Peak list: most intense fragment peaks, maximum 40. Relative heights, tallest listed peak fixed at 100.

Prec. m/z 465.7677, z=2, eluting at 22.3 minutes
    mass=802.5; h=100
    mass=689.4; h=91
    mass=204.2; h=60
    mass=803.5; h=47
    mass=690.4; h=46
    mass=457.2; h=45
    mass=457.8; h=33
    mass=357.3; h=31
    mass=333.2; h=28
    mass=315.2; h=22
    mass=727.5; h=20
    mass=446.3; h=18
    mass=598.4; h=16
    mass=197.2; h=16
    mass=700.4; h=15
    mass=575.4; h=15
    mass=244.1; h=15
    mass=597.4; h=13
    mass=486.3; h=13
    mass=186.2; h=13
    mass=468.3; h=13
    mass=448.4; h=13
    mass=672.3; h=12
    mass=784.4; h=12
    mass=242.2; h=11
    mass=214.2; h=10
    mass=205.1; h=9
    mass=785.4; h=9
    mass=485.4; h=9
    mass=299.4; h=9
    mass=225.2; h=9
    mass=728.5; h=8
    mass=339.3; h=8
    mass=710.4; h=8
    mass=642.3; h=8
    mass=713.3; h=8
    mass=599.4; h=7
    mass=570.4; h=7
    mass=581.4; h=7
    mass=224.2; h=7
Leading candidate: KLNEIEGK - 0.99
Mods: none; Matched intensity: 77%; Cleavages seen: 7 of 7; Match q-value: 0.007
Assignments: {"186.2": "y2-H2O", "204.2": "y2", "214.2": "a2", "224.2": "b2-H2O", "225.2": "b2-NH3", "242.2": "b2", "315.2": "y3-H2O", "333.2": "y3", "339.3": "b3-NH3", "446.3": "y4", "457.2": "prec-H2O^2", "468.3": "b4-NH3", "485.4": "b4", "570.4": "a5", "575.4": "y5", "581.4": "b5-NH3", "598.4": "b5", "599.4": "b5 isotope", "672.3": "y6-NH3", "689.4": "y6", "690.4": "y6 isotope", "710.4": "b6-NH3", "727.5": "b6", "728.5": "b6 isotope", "784.4": "b7", "802.5": "y7", "803.5": "y7 isotope"}

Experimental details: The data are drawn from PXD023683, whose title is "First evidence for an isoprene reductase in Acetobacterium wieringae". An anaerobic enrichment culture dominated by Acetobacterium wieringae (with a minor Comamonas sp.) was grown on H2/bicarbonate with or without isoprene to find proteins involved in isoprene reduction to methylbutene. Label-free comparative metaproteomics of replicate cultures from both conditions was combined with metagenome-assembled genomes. Sample details: organism: enrichment culture (Acetobacterium wieringae and Comamonas sp.); material: cells; medium: H2/bicarbonate minimal medium; treatment: no isoprene; time: 10 days. Peptides were generated by digestion with trypsin. Measured on Orbitrap Fusion Lumos (HCD). Fragment tolerance: 0.5 m/z.